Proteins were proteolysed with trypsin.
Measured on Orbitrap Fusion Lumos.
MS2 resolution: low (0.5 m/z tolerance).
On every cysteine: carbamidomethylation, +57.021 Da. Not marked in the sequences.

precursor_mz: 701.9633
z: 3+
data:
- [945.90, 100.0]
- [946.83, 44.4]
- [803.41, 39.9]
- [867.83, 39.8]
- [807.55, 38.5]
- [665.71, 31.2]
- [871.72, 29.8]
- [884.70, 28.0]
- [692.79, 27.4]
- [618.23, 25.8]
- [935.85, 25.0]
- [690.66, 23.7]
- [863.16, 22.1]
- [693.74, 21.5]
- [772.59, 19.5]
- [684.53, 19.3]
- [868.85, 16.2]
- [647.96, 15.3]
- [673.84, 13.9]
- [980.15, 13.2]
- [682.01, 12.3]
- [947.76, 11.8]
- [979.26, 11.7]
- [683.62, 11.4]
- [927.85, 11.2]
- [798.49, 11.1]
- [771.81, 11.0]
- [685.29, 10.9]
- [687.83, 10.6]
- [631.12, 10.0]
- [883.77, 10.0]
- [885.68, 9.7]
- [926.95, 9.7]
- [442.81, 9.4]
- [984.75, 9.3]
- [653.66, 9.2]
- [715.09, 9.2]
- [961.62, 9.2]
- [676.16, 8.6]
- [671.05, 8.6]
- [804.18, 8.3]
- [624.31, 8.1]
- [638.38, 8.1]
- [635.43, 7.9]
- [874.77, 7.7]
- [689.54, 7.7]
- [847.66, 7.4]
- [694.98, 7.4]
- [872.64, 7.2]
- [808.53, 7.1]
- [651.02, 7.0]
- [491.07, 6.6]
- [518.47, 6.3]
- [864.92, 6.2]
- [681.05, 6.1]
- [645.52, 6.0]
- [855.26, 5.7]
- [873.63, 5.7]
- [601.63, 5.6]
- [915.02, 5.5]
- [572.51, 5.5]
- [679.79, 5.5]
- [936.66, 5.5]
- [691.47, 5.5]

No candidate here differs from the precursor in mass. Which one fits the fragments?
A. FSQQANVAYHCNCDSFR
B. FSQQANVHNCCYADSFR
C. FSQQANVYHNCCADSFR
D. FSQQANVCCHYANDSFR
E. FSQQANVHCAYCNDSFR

E

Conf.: 99%
Explained peaks:
  638.38 y5
  665.71 y10++
  715.09 y11++
  771.81 y12++
  807.55 y13++
  871.72 y14++
  979.26 y16++
  676.16 b6
  572.51 b10++
  798.49 y6 or y13-H2O++